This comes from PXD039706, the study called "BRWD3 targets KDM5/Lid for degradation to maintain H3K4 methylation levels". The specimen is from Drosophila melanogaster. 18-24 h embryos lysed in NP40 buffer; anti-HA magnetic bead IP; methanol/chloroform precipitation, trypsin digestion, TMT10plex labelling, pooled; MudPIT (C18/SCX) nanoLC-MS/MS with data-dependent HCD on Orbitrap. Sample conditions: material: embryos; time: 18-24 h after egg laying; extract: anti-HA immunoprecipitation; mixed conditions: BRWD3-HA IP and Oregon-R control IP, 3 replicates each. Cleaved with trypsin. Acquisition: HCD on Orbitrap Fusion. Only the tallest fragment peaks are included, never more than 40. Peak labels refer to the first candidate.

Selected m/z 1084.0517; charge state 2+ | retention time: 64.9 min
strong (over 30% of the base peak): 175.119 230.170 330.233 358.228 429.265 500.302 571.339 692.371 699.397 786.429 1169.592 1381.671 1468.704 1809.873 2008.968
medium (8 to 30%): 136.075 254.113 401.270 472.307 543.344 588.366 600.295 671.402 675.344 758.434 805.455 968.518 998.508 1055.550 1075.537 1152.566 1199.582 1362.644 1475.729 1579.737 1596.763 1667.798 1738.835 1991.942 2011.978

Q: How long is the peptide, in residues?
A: Residue count: 18.

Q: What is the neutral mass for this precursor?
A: Take the m/z, subtract 1.00728, multiply what remains by 2, and you get 2166.089 Da.

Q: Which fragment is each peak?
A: {"175.119": "y1", "692.371": "y6", "805.455": "y7", "968.518": "y8", "1055.550": "y9", "1169.592": "y10", "1381.671": "y12", "1468.704": "y13", "1596.763": "y14", "1667.798": "y15", "1738.835": "y16", "1809.873": "y17", "358.228": "b1", "429.265": "b2", "500.302": "b3", "571.339": "b4", "699.397": "b5", "786.429": "b6", "998.508": "b8", "1199.582": "b10", "1362.644": "b11", "1475.729": "b12", "675.344": "y6-NH3", "1152.566": "y10-NH3", "1579.737": "y14-NH3", "330.233": "a1", "401.270": "a2", "472.307": "a3", "543.344": "a4", "671.402": "a5", "758.434": "a6", "1075.537": "precursor-NH3²⁺", "136.075": "imm(Y)", "230.170": "intact tag"}

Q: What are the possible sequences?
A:
#1 (tmt)-QAAAQSPDNSYLPSSVFR, probability 99%

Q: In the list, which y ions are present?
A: y1, y6, y7, y8, y9, y10, y12, y13, y14, y15, y16 and y17.

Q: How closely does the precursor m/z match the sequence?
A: The m/z should be 1084.0527 in theory, so the error is -0.9 ppm.

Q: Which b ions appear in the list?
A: b1, b2, b3, b4, b5, b6, b8, b10, b11 and b12.

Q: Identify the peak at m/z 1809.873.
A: m/z 1809.873 is assigned as y17, that is, the last 17 residues (AAAQSPDNSYLPSSVFR), charge 1+.